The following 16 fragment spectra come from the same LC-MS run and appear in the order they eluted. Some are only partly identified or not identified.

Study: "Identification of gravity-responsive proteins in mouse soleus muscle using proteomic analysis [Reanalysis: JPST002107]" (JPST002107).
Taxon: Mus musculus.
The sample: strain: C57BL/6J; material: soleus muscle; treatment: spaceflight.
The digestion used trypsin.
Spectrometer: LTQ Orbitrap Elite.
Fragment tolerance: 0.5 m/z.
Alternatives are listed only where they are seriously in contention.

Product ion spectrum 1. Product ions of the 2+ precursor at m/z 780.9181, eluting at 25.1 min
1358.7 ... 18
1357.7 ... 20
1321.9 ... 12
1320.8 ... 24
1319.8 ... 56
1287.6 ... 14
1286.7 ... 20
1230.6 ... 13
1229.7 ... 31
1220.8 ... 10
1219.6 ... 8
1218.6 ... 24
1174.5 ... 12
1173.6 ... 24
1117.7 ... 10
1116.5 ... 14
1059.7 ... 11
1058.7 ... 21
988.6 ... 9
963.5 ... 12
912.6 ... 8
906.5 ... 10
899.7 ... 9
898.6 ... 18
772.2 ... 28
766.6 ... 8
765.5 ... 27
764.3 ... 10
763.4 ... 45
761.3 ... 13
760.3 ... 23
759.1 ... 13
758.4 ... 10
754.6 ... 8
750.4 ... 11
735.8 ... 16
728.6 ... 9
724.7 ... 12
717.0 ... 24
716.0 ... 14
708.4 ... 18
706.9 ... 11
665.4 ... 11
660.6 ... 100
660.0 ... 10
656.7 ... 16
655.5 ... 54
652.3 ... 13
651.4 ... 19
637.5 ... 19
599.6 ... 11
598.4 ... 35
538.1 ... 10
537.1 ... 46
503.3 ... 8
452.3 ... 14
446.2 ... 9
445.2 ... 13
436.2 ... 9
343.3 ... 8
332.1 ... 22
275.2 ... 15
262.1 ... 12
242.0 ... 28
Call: no confident match

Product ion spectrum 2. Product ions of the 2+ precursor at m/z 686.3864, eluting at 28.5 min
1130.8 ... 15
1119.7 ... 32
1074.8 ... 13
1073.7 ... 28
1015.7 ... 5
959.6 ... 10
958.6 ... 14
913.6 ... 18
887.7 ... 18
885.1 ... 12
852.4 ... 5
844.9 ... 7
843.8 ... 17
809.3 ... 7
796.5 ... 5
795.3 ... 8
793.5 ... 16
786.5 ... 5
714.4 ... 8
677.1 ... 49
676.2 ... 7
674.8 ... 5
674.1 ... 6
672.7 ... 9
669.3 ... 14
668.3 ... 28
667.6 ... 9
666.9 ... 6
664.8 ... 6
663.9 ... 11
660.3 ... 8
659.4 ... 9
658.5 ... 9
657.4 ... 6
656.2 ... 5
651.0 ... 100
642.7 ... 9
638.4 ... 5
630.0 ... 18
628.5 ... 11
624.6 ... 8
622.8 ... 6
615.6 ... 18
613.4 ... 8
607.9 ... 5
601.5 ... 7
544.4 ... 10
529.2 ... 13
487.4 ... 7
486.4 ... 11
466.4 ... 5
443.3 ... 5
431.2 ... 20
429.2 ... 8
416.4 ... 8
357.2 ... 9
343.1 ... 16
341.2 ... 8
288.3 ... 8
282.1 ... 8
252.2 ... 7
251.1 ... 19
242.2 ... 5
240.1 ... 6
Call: LKDD[Carbamidomethyl]EVAQLRK
Est. probability: 25%
Close rivals: LKD[Carbamidomethyl]DEVAQLRK (confidence 20%); [Carbamidomethyl]-LKDDEVAQLRK (confidence 15%); LK[Carbamidomethyl]DDEVAQLRK (confidence 15%)
The fragments leave the site open.
Annotation under the best match: 242.2 -> b2, 357.2 -> b3, 416.4 -> y3, 529.2 -> b4, 544.4 -> y4, 615.6 -> y5, 630.0 -> y10^2+, 658.5 -> b5, 677.1 -> precursor-18^2+, 843.8 -> y7, 844.9 -> y7 13C, 1015.7 -> y8, 1130.8 -> y9

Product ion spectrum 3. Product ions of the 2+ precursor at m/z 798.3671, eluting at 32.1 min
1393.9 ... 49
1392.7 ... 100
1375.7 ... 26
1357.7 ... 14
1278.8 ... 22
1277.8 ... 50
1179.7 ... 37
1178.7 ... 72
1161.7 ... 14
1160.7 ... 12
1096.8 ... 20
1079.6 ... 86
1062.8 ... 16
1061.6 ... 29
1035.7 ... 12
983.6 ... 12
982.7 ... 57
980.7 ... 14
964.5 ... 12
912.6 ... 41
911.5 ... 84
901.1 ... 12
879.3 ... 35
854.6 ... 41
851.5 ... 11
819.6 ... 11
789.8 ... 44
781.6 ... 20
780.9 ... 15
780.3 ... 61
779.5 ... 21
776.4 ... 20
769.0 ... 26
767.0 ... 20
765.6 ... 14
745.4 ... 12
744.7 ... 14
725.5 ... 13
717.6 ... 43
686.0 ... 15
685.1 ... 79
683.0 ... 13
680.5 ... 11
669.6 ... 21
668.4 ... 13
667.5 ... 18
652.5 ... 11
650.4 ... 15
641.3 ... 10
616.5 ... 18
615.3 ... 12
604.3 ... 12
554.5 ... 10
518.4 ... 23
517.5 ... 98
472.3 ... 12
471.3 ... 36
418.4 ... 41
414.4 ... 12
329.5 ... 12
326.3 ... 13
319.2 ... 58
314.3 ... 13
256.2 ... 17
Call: C[Carbamidomethyl]QGGN[Ammonia-loss]NAGHTVVVDGK
Est. probability: 30%
Close rivals: C[Carbamidomethyl]Q[Ammonia-loss]GGNNAGHTVVVDGK (confidence 30%); C[Carbamidomethyl]QGGNN[Ammonia-loss]AGHTVVVDGK (confidence 10%)
The fragments leave the site open.
Annotation under the best match: 319.2 -> y3, 418.4 -> y4, 517.5 -> y5, 518.4 -> y5 13C, 616.5 -> y6, 667.5 -> b7-18, 685.1 -> b7, 686.0 -> b7 13C, 717.6 -> y7, 725.5 -> b8-17 or b15^2+, 789.8 -> precursor-18^2+, 854.6 -> y8, 879.3 -> b9, 911.5 -> y9, 912.6 -> y9 13C, 980.7 -> b10, 982.7 -> y10, 983.6 -> y10 13C, 1061.6 -> b11-18, 1079.6 -> b11, 1096.8 -> y11, 1160.7 -> b12-18, 1161.7 -> b12-17, 1178.7 -> b12, 1179.7 -> b12 13C, 1277.8 -> b13, 1278.8 -> b13 13C, 1375.7 -> b14-17, 1392.7 -> b14, 1393.9 -> b14 13C

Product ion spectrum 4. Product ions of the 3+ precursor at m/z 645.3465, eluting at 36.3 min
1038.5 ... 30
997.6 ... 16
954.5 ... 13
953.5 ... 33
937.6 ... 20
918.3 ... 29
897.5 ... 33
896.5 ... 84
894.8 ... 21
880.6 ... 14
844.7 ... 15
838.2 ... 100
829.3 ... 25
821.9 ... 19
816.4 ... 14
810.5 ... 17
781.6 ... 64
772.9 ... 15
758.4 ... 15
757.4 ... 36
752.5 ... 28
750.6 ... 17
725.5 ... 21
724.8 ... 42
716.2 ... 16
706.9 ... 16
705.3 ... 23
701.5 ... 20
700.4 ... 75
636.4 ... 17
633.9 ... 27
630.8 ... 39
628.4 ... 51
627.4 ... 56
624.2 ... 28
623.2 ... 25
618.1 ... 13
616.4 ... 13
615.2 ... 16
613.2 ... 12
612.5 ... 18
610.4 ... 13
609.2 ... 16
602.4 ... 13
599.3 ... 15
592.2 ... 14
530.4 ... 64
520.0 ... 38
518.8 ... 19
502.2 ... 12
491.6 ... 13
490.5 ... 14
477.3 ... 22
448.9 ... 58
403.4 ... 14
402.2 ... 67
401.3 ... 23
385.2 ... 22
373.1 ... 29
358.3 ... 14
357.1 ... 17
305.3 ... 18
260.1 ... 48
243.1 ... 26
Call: VC[Carbamidomethyl]LLHEK[Carbamidomethyl]TPVSEHVTK
Est. probability: 60%
Close rivals: VC[Carbamidomethyl]LLHE[Carbamidomethyl]KTPVSEHVTK (confidence 10%); VC[Carbamidomethyl]LLH[Carbamidomethyl]EKTPVSEHVTK (confidence 5%)
The fragments leave the site open.
Annotation under the best match: 260.1 -> b2, 373.1 -> b3, 448.9 -> y8^2+, 520.0 -> b8^2+, 592.2 -> y10^2+, 613.2 -> y5, 618.1 -> b10^2+, 700.4 -> y6, 701.5 -> y6 13C, 724.8 -> y12^2+, 752.5 -> b6, 781.6 -> y13^2+, 838.2 -> y14^2+, 894.8 -> b15^2+, 896.5 -> y8, 897.5 -> y8 13C, 918.3 -> y15^2+, 937.6 -> b7, 997.6 -> y9, 1038.5 -> b8

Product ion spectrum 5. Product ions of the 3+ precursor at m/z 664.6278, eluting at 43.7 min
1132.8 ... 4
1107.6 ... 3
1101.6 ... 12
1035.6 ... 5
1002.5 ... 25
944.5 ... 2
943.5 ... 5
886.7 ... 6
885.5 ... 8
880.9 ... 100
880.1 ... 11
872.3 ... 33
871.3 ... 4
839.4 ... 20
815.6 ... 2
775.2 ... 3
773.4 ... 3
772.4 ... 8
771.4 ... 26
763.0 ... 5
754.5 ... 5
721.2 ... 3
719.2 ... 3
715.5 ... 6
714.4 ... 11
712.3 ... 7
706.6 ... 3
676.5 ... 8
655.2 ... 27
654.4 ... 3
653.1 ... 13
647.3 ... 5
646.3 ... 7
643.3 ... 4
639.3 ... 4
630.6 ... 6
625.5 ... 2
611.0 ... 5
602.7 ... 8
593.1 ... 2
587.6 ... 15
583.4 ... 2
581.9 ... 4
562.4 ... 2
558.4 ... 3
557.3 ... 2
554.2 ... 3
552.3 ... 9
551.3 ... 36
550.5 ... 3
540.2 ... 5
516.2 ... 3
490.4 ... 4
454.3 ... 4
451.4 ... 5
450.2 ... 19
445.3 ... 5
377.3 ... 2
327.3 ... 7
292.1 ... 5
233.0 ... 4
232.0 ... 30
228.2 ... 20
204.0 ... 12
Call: C[Carbamidomethyl]APNNKEEYN[Deamidated]GYTGAFR
Est. probability: 50%
Close rivals: C[Carbamidomethyl]APNN[Deamidated]KEEYNGYTGAFR (confidence 20%); C[Carbamidomethyl]APN[Deamidated]NKEEYNGYTGAFR (confidence 15%)
The fragments leave the site open.
Annotation under the best match: 204.0 -> a2, 232.0 -> b2, 450.2 -> y4, 540.2 -> b5-17, 551.3 -> y5, 552.3 -> y5 13C, 557.3 -> b5, 587.6 -> y15^3+, 602.7 -> b10-17^2+ or b10-18^2+, 654.4 -> y11^2+, 714.4 -> y6, 715.5 -> y6 13C, 771.4 -> y7, 772.4 -> y7 13C, 872.3 -> y15-17^2+ or y15-18^2+, 880.9 -> y15^2+, 943.5 -> b8, 944.5 -> b8 13C

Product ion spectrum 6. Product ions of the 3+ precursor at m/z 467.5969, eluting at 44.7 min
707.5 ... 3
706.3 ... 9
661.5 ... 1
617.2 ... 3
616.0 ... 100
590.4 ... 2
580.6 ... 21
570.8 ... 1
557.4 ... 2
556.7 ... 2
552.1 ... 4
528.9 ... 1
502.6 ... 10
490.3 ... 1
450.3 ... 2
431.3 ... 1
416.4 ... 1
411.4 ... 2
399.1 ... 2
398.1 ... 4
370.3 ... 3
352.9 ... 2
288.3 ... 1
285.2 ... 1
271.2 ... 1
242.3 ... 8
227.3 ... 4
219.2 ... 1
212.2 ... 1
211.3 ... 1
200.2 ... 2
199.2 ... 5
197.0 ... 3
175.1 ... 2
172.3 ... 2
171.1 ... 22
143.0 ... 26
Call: GLAGVENVTELK[Carbamyl]K
Est. probability: 60%
Close rivals: GLAGVENVTELKK[Carbamyl] (confidence 10%)
The fragments leave the site open.
Annotation under the best match: 143.0 -> a2, 171.1 -> b2, 242.3 -> b3, 370.3 -> a5, 398.1 -> b5, 502.6 -> y8^2+, 552.1 -> y9^2+, 580.6 -> y10^2+, 616.0 -> y11^2+

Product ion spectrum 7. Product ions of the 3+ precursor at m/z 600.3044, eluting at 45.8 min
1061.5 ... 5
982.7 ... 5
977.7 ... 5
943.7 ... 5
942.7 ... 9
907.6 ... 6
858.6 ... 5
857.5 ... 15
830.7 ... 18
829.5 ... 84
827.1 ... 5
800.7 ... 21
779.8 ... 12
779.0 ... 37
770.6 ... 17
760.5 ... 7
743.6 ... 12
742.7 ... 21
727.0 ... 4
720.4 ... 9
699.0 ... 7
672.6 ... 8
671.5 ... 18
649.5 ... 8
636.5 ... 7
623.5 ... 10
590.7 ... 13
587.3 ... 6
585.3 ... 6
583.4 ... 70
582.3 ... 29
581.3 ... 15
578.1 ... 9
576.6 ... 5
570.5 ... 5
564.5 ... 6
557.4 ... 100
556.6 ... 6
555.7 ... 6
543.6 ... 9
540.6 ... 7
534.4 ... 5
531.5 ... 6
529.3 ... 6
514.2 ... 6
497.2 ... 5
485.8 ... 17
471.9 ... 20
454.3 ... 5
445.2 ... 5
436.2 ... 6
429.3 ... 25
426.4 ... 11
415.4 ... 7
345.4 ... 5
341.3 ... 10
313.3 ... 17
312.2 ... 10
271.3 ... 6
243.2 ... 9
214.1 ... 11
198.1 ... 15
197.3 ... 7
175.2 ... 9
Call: [Carbamidomethyl]-GKC[Carbamidomethyl]TTDHISAAGPWLK
Est. probability: 50%
Close rivals: GK[Carbamidomethyl]C[Carbamidomethyl]TTDHISAAGPWLK (confidence 25%)
The fragments leave the site open.
Annotation under the best match: 243.2 -> b2, 415.4 -> y8^2+, 429.3 -> b7^2+ or y3-17, 471.9 -> y9^2+, 485.8 -> b8^2+, 529.3 -> b9^2+, 540.6 -> y10^2+, 543.6 -> y4, 582.3 -> y5-18, 583.4 -> y5-17, 587.3 -> b5-18, 671.5 -> y6, 672.6 -> y6 13C, 699.0 -> y13^2+, 720.4 -> b6, 742.7 -> y7, 743.6 -> y7 13C, 770.6 -> b14^2+, 779.0 -> y14^2+, 827.1 -> b15^2+, 829.5 -> y8, 830.7 -> y8 13C, 857.5 -> b7, 858.6 -> b7 13C, 942.7 -> y9, 943.7 -> y9 13C

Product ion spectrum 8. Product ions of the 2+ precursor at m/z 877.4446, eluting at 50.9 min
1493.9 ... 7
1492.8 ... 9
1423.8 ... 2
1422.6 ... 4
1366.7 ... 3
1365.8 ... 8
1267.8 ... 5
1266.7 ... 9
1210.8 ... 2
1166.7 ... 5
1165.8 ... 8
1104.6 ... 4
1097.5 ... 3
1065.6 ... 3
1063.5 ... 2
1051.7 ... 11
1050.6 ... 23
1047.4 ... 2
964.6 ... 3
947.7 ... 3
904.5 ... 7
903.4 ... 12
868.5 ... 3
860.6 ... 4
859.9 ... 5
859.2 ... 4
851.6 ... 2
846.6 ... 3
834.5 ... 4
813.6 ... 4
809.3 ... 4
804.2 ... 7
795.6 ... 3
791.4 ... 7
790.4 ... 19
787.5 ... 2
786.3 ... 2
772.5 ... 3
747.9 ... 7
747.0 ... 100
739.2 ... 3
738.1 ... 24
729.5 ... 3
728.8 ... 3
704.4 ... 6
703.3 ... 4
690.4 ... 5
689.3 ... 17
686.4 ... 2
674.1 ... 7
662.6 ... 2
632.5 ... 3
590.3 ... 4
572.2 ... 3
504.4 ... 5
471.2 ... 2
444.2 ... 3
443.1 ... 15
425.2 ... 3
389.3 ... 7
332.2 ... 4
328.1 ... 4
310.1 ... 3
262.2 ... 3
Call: FNPETDFLTGKDGK[Carbamidomethyl]K
Est. probability: 60%
Close rivals: FNPETDFLTGKD[Carbamidomethyl]GKK (confidence 10%)
The fragments leave the site open.
Annotation under the best match: 262.2 -> b2, 332.2 -> y2, 389.3 -> y3, 471.2 -> b4-17, 504.4 -> y4, 572.2 -> b5-17, 632.5 -> y5, 686.4 -> b6-18, 689.3 -> y6, 690.4 -> y6 13C, 704.4 -> b6, 738.1 -> y13-18^2+, 747.0 -> y13^2+, 772.5 -> y7-18, 790.4 -> y7, 791.4 -> y7 13C, 834.5 -> b7-17, 868.5 -> precursor-18^2+, 903.4 -> y8, 904.5 -> y8 13C, 964.6 -> b8, 1047.4 -> b9-18, 1050.6 -> y9, 1051.7 -> y9 13C, 1065.6 -> b9, 1104.6 -> b10-18, 1165.8 -> y10, 1166.7 -> y10 13C, 1266.7 -> y11, 1267.8 -> y11 13C, 1365.8 -> b12, 1366.7 -> b12 13C, 1422.6 -> b13, 1492.8 -> y13, 1493.9 -> y13 13C

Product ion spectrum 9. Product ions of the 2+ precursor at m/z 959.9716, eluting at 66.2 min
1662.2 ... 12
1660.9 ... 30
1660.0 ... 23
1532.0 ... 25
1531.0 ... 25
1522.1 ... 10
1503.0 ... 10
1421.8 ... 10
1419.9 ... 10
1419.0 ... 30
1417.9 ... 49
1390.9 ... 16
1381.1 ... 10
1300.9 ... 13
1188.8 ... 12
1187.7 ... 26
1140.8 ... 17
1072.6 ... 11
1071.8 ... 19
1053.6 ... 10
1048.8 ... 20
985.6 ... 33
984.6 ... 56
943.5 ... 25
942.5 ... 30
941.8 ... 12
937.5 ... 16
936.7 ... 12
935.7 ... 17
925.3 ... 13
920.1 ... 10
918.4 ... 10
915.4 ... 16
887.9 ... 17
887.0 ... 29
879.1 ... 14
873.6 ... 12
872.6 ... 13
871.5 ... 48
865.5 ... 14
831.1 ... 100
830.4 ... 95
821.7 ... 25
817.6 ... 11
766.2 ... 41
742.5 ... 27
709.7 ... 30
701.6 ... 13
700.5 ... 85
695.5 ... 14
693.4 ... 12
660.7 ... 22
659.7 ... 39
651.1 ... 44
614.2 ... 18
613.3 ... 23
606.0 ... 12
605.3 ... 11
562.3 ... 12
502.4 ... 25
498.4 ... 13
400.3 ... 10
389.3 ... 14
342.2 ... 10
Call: [Carbamidomethyl]-HFRDEELSC[Carbamidomethyl]SVLELK
Est. probability: 55%
Close rivals: H[Carbamidomethyl]FRDEELSC[Carbamidomethyl]SVLELK (confidence 15%)
The fragments leave the site open.
Annotation under the best match: 342.2 -> b2, 389.3 -> y3, 498.4 -> b3, 502.4 -> y4, 613.3 -> b4, 709.7 -> b11^2+, 742.5 -> b5, 766.2 -> b12^2+, 871.5 -> b6, 872.6 -> b6 13C, 935.7 -> y8, 936.7 -> y8 13C, 984.6 -> b7, 985.6 -> b7 13C, 1048.8 -> y9, 1053.6 -> b8-18, 1071.8 -> b8, 1417.9 -> b11, 1419.0 -> b11 13C, 1421.8 -> y12, 1531.0 -> b12, 1532.0 -> b12 13C, 1660.0 -> b13

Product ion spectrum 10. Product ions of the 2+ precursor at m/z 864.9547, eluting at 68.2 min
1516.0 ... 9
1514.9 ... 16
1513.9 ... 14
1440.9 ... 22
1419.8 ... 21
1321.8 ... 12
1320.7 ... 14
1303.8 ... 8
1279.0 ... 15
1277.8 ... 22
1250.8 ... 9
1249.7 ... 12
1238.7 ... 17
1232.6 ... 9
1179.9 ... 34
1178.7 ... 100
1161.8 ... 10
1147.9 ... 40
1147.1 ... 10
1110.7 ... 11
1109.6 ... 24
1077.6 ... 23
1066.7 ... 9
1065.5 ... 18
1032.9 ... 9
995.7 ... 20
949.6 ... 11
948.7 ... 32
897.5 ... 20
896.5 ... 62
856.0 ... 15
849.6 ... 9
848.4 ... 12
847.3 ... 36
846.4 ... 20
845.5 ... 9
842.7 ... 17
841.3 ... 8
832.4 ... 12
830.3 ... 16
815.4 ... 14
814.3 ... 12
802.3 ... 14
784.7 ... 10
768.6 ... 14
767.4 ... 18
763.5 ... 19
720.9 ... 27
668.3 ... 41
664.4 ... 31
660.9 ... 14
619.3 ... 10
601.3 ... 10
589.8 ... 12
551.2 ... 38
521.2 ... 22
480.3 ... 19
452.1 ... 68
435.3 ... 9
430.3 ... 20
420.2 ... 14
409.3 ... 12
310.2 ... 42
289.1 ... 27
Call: C[Carbamidomethyl]QYVTEK[Carbamidomethyl]VLAAVYK
Est. probability: 70%
Close rivals: none in contention
Annotation: 289.1 -> b2, 310.2 -> y2, 409.3 -> y3, 452.1 -> b3, 480.3 -> y4, 551.2 -> b4, 589.8 -> y10^2+ or b9^2+, 660.9 -> b11^2+, 664.4 -> y6, 720.9 -> y12^2+, 763.5 -> y7, 856.0 -> precursor-18^2+, 948.7 -> y8, 949.6 -> y8 13C, 1065.5 -> b8, 1066.7 -> b8 13C, 1077.6 -> y9, 1178.7 -> y10, 1179.9 -> y10 13C, 1232.6 -> b10-17, 1249.7 -> b10, 1250.8 -> b10 13C, 1277.8 -> y11, 1279.0 -> y11 13C, 1320.7 -> b11, 1321.8 -> b11 13C, 1419.8 -> b12, 1440.9 -> y12

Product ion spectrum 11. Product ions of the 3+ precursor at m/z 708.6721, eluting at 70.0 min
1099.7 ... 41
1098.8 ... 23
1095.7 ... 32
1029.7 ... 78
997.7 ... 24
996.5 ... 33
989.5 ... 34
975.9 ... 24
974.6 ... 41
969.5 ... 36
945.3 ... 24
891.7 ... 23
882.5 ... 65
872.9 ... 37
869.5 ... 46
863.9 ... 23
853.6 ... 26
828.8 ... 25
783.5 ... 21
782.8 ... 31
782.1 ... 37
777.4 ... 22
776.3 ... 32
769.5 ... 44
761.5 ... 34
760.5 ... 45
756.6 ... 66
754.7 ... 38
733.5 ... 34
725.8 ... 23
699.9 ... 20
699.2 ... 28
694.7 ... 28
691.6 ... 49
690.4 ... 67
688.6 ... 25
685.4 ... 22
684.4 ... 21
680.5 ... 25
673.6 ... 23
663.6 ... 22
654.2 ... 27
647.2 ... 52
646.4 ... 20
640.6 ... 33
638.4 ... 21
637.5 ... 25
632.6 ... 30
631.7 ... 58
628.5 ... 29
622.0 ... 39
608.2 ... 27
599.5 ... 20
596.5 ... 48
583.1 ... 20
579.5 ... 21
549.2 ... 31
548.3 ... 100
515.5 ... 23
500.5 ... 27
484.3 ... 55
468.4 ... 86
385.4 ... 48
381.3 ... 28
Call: HFIE[Carbamidomethyl]QGINVC[Carbamidomethyl]LC[Carbamidomethyl]QSYAK
Est. probability: 20%
Close rivals: H[Carbamidomethyl]FIEQGINVC[Carbamidomethyl]LC[Carbamidomethyl]QSYAK (confidence 20%); [Carbamidomethyl]-HFIEQGINVC[Carbamidomethyl]LC[Carbamidomethyl]QSYAK (confidence 20%)
The fragments leave the site open.
Annotation under the best match: 381.3 -> y3, 385.4 -> b6^2+, 468.4 -> y4, 515.5 -> y8^2+, 548.3 -> b9^2+, 579.5 -> y5-17, 596.5 -> y5, 622.0 -> y10^2+, 628.5 -> b10^2+, 756.6 -> y6, 769.5 -> b6, 869.5 -> y7, 882.5 -> b7, 945.3 -> b15-18^2+, 989.5 -> b16^2+, 996.5 -> b8, 997.7 -> b8 13C, 1029.7 -> y8, 1095.7 -> b9

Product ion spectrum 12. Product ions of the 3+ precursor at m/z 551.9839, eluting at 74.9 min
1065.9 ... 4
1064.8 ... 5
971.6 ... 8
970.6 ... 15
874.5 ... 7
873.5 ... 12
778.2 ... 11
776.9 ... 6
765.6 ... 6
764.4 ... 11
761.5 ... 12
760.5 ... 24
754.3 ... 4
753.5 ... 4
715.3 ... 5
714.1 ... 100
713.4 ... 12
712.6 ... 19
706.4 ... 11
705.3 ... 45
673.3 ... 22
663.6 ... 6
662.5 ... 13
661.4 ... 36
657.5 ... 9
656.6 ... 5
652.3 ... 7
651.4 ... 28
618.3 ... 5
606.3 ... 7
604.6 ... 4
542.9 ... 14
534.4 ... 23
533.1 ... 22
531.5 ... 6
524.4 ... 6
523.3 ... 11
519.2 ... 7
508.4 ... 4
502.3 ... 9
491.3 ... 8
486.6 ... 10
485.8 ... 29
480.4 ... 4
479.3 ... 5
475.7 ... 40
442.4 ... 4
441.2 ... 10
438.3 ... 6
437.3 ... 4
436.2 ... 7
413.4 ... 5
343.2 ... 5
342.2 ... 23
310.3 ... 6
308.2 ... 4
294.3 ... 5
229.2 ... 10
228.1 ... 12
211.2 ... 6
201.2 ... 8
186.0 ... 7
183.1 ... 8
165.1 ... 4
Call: VKNTFN[Deamidated]GKLPFLFK
Est. probability: 95%
Close rivals: none in contention
Calculated monoisotopic mass: 1652.9290 Da
Annotation: 211.2 -> b2-17, 228.1 -> b2, 294.3 -> y2, 342.2 -> b3, 475.7 -> y8^2+, 502.3 -> b9^2+, 533.1 -> y9^2+, 606.3 -> y10^2+, 651.4 -> y5, 652.3 -> y5 13C, 705.3 -> b6, 706.4 -> b6 13C, 714.1 -> y12^2+, 754.3 -> b13^2+, 764.4 -> y6, 765.6 -> y6 13C, 778.2 -> y13^2+

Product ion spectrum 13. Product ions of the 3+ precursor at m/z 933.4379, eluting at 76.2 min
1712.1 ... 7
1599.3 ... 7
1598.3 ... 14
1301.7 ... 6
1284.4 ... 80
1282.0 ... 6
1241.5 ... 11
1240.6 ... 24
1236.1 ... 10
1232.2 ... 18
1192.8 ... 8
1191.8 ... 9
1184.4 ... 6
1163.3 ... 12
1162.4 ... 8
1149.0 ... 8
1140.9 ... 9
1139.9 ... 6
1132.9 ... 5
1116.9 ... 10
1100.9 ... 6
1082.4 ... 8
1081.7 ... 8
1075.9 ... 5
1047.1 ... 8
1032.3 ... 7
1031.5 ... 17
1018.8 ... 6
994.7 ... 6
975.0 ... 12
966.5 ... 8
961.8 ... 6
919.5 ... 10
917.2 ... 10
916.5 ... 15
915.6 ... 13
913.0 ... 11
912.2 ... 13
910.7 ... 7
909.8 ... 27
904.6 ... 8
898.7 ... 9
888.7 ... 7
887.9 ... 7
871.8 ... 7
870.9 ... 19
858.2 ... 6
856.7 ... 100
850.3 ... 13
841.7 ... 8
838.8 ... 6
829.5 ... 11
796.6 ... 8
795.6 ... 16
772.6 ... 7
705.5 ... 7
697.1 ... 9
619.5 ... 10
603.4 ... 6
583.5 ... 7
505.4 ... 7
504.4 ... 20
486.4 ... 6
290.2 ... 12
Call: no reliable match

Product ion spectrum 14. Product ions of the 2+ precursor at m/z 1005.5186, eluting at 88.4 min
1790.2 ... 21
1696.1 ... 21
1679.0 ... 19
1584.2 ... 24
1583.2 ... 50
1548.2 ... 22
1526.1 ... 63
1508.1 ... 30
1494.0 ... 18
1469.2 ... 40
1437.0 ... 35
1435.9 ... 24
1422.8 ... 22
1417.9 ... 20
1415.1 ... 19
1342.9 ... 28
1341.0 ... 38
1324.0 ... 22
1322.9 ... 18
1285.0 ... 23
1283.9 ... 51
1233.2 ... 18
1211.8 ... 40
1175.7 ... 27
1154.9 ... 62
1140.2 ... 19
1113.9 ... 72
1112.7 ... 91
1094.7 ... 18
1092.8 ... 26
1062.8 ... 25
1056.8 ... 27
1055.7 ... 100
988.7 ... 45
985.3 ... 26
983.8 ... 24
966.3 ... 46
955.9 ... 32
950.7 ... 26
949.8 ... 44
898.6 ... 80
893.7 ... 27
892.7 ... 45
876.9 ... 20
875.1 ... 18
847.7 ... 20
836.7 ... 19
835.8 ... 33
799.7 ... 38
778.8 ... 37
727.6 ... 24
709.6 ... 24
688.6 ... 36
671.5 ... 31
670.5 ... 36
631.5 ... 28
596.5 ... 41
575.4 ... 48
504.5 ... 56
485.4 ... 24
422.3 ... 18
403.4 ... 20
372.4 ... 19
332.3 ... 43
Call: no reliable match

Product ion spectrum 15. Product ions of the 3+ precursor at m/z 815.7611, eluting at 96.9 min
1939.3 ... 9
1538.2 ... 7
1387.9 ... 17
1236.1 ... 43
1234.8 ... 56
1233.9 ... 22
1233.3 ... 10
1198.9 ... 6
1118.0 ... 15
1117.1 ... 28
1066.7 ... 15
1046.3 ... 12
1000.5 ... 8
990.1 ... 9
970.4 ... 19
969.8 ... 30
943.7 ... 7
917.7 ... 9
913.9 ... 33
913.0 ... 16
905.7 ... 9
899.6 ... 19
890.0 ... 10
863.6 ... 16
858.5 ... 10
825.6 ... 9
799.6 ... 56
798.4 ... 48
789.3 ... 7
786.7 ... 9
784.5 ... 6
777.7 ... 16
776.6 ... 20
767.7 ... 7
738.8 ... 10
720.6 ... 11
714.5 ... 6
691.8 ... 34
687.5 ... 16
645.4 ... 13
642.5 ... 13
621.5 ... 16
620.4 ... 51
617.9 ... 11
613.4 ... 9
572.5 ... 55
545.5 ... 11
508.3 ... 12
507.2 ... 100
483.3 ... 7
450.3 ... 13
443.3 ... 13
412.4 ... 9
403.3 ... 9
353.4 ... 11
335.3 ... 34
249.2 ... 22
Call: LVTADIITVEN[Deamidated]KELEGVLGDC[Carbamidomethyl]R
Est. probability: 75%
Close rivals: LVTADIITVENKELEGVLGDC[Carbamidomethyl]R at M+1 (confidence 10%)
Deamidation and a 13C precursor both add about 1 Da.
Annotation under the best match: 335.3 -> y2, 450.3 -> y3, 483.3 -> b5-17, 507.2 -> y4, 508.3 -> y4 13C, 613.4 -> b6, 620.4 -> y5, 621.5 -> y5 13C, 714.5 -> b13^2+, 776.6 -> y7, 799.6 -> a8, 905.7 -> y8, 913.9 -> b17^2+, 969.8 -> b18^2+, 1000.5 -> y9-18, 1066.7 -> y19^2+, 1117.1 -> y20^2+, 1939.3 -> b18

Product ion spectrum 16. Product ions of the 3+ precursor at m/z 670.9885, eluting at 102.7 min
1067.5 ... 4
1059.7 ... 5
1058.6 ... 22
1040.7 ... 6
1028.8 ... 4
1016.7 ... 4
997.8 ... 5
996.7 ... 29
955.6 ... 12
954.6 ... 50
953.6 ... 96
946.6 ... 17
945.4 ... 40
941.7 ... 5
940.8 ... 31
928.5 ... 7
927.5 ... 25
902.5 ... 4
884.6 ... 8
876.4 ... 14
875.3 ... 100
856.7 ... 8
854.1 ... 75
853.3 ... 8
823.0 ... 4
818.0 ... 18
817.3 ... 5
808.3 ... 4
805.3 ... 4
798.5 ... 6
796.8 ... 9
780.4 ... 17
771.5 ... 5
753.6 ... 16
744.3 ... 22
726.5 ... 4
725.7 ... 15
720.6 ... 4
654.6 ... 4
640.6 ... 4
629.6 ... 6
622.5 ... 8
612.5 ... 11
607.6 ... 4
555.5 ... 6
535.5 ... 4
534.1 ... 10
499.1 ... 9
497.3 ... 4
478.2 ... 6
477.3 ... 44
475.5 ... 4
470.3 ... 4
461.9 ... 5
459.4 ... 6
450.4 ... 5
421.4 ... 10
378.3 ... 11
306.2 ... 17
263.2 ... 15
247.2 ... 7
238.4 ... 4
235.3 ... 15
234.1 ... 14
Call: unknown